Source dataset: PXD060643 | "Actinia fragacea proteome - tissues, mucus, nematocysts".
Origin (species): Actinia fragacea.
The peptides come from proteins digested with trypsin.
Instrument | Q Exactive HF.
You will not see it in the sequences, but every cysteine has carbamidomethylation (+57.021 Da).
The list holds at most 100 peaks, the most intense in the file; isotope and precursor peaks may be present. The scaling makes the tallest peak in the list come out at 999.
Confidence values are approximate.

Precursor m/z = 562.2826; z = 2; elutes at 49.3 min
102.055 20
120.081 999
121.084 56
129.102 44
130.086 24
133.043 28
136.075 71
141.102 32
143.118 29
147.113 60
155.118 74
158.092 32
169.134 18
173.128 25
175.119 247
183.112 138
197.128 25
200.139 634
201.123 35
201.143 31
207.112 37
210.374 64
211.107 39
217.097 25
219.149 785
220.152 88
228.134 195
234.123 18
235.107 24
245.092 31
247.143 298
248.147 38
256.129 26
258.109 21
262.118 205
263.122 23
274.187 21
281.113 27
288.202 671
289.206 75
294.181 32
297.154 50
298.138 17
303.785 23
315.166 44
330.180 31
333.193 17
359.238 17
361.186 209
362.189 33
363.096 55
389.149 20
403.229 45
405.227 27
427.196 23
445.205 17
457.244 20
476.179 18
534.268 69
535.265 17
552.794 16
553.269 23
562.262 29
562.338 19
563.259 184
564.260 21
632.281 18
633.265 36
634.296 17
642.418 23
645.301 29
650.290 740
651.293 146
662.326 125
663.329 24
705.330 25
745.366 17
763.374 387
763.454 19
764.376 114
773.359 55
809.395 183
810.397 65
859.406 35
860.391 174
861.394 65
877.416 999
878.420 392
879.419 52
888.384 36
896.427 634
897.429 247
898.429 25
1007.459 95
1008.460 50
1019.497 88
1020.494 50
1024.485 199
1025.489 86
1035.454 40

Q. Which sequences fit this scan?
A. VFNLSCDLR
Certainty: 99%

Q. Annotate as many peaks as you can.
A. 120.081 F immonium | 121.084 F immonium 13C | 133.043 C(cam) immonium | 158.092 y1-NH3 | 173.128 LS-CO internal | 175.119 y1 | 183.112 LS-H2O internal | 200.139 NL-CO internal | 201.123 LS internal | 201.143 NL-CO internal 13C | 219.149 a2 | 220.152 a2 13C | 228.134 NL internal | 234.123 FN-CO internal | 247.143 b2 | 248.147 b2 13C | 262.118 FN internal | 263.122 FN internal 13C | 288.202 y2 | 289.206 y2 13C | 297.154 NLS-H2O internal | 315.166 NLS internal | 333.193 a3 | 361.186 b3 | 362.189 b3 13C | 363.096 SCD internal | 389.149 CDL internal | 403.229 y3 | 457.244 b4-NH3 | 476.179 LSCD internal | 553.269 precursor-H2O++ | 632.281 y5-H2O | 633.265 y5-NH3 | 650.290 y5 | 651.293 y5 13C | 745.366 y6-H2O | 763.374 y6 | 764.376 y6 13C | 859.406 y7-H2O | 860.391 y7-NH3 | 861.394 y7-NH3 13C | 877.416 y7 | 878.420 y7 13C | 879.419 y7 13C2 | 1007.459 y8-NH3 | 1008.460 y8-NH3 13C | 1024.485 y8 | 1025.489 y8 13C

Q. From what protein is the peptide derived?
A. Multifunctional protein ADE2-like (LOC116293642, A0A6P8HPG3, Actinia tenebrosa), residues 298 to 306.

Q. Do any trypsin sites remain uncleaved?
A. No.

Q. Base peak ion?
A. At m/z 877.416 the ion is y7, which denotes the last 7 residues (NLSCDLR), charge 1+.